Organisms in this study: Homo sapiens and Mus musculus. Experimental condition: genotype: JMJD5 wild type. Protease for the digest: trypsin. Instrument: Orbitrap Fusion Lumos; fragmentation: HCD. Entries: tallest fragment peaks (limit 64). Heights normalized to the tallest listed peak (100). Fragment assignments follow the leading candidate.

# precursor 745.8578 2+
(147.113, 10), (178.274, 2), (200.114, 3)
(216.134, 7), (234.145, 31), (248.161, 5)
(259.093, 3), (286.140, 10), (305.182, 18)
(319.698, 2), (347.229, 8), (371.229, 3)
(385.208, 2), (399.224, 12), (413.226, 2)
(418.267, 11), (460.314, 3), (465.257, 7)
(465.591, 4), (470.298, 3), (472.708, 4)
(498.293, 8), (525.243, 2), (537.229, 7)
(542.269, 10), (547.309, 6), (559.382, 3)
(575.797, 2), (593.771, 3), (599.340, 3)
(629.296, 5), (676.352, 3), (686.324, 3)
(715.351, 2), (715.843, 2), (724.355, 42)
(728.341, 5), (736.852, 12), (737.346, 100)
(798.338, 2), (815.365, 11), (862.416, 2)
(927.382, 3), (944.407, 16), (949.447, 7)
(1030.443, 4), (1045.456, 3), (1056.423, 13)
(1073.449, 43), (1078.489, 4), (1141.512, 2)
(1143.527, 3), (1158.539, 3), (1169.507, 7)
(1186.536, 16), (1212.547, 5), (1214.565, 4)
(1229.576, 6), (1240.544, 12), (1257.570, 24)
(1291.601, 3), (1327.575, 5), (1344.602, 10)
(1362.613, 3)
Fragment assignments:
y1+	147.113
y2+	234.145
y3+	305.182
y4+	418.267
y5+	547.309
y6+	676.352
y8+	862.416
y9+	949.447
y10+	1078.489
y12+	1291.601
b1+	200.114
b3+	413.226
b4+	542.269
b5+	629.296
b6+	686.324
b7+	815.365
b8+	944.407
b8++	472.708
b9+	1073.449
b9++	537.229
b10+	1186.536
b10++	593.771
b11+	1257.570
b12+	1344.602
y2-H2O+	216.134
b4-NH3+	525.243
b7-NH3+	798.338
b8-NH3+	927.382
b9-NH3+	1056.423
b10-NH3+	1169.507
b11-NH3+	1240.544
b12-NH3+	1327.575
a9+	1045.456
a10+	1158.539
a11+	1229.576
precursor-H2O++	736.852
precursor-NH3++	737.346
int EE	259.093
Sequence: (+43.01)-RNVESGEEELASK (fairly high)
Modified residues: carbamylation on the N-terminus
Precursor error: +0.1 ppm
Matched intensity: 74%
Protein match: Serine/threonine-protein phosphatase PGAM5, mitochondrial (PGAM5, Q96HS1)
Position in protein: 76-88